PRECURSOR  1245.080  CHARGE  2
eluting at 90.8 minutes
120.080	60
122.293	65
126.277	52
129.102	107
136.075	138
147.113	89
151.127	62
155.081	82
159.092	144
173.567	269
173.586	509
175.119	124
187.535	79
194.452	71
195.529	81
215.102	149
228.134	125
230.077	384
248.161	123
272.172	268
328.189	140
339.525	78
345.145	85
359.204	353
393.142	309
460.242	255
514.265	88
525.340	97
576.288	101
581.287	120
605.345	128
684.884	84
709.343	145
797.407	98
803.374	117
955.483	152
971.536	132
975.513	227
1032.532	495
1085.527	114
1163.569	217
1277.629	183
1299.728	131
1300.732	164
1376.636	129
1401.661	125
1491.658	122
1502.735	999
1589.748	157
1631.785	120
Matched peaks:
- 175.119: y1 +R
- 272.172: y2 +P
- 359.204: y3 +S
- 605.345: y5 +FV
- 975.513: y8 +PWS
- 1032.532: y9 +G
- 1163.569: y10 +M
- 1277.629: y11 +N
- 1502.735: y13 +PQ
- 1631.785: y14 +E
- 215.102: b2 +DV
- 328.189: b3 +I
- 514.265: b4 +W
- 155.081: int GP
- 345.145: int SQE
- 120.080: imm(F)
- 159.092: imm(W)
Potential peptides:
- DVIWSQEEPQNMGPWSFVSPR: 99%
PTMs: none | Theoretical neutral mass: 2488.1481 Da | Matched intensity: 45% | Backbone bonds with an ion: 13 of 20 | Precursor neutral mass: 2488.145 Da

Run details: The sample analysed here came from Mus musculus. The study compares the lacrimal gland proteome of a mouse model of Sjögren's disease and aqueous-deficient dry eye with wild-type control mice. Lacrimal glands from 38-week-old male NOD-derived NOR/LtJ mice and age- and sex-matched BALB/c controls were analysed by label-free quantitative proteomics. Lacrimal glands lysed in 8 M urea buffer, sonicated; 200 µg protein digested with trypsin/Lys-C on S-Trap; nanoLC (C18, 120 min gradient) on Orbitrap Fusion, DDA top-20 HCD, label-free quantitation. Recorded for this sample: material: lacrimal gland; strain: BALB/c; health: healthy control; time: 38 weeks of age; extract: urea lysate, S-Trap tryptic digest. Digestion enzyme: trypsin. Spectra were acquired by HCD fragmentation; the instrument was Orbitrap Fusion ETD.